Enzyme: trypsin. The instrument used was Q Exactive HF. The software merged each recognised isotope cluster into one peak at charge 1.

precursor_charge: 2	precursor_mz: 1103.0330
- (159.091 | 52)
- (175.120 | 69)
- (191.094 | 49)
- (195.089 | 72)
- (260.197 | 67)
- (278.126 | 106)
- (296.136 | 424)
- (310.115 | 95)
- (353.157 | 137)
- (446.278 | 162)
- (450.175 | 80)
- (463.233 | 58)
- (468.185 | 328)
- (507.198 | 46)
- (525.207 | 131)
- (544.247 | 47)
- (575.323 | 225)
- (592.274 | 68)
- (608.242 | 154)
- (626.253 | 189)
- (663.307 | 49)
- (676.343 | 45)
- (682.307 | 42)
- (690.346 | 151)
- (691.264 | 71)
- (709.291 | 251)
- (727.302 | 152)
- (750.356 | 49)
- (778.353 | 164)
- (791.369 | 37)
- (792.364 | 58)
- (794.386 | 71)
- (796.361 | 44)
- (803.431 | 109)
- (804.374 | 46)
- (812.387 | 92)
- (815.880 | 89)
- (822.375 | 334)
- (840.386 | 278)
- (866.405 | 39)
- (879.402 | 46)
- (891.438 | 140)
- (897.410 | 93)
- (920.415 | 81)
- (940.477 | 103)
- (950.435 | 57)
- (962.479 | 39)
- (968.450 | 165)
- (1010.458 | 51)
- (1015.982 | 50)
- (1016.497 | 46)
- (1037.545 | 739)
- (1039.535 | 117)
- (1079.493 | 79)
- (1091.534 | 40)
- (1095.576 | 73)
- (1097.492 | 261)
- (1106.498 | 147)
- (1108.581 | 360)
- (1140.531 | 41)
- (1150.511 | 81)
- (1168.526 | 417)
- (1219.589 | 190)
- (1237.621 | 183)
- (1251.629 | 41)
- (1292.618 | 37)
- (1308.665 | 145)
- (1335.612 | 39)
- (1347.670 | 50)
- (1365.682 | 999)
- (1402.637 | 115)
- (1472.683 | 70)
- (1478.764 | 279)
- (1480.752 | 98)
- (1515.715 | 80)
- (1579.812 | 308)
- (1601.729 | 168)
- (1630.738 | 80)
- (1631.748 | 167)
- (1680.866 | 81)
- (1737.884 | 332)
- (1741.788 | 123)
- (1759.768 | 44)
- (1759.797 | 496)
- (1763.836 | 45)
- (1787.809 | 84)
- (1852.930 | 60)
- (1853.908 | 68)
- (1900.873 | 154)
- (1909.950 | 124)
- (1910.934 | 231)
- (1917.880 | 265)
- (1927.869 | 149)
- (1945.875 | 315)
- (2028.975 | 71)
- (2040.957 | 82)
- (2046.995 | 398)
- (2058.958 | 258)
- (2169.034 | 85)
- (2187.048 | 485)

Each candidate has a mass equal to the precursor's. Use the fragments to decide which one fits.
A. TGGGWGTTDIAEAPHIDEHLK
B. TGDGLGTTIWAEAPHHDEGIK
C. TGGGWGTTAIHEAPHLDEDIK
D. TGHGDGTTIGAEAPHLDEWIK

D, that is, TGHGDGTTIGAEAPHLDEWIK. Number of matched b and y ions: 5 for A, 5 for B, 6 for C and 35 for D.

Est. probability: 0.99
Ion assignments: 260.197 (y2+), 446.278 (y3+), 575.323 (y4+), 690.346 (y5+), 803.431 (y6+), 1037.545 (y8+), 1108.581 (y9+), 1237.621 (y10+), 1308.665 (y11+), 1365.682 (y12+), 1478.764 (y13+), 1579.812 (y14+), 1680.866 (y15+), 1737.884 (y16+), 1852.930 (y17+), 1909.950 (y18+), 2046.995 (y19+), 296.136 (b3+), 353.157 (b4+), 468.185 (b5+), 525.207 (b6+), 626.253 (b7+), 727.302 (b8+), 840.386 (b9+), 897.410 (b10+), 968.450 (b11+), 1097.492 (b12+), 1168.526 (b13+), 1402.637 (b15+), 1515.715 (b16+), 1630.738 (b17+), 815.880 (b17++), 1759.797 (b18+), 1945.875 (b19+), 2058.958 (b20+), 1347.670 (y12-H2O+), 2028.975 (y19-H2O+), 278.126 (b3-H2O+), 450.175 (b5-H2O+), 507.198 (b6-H2O+), 608.242 (b7-H2O+), 709.291 (b8-H2O+), 822.375 (b9-H2O+), 879.402 (b10-H2O+), 950.435 (b11-H2O+), 1150.511 (b13-H2O+), 1741.788 (b18-H2O+), 1927.869 (b19-H2O+), 2040.957 (b20-H2O+), 812.387 (a9+), 1140.531 (a13+), 1917.880 (a19+), 195.089 (int. GH), 310.115 (int. HGD), 463.233 (int. PHLD), 592.274 (int. PHLDE), 778.353 (int. PHLDEW), 159.091 (imm(W))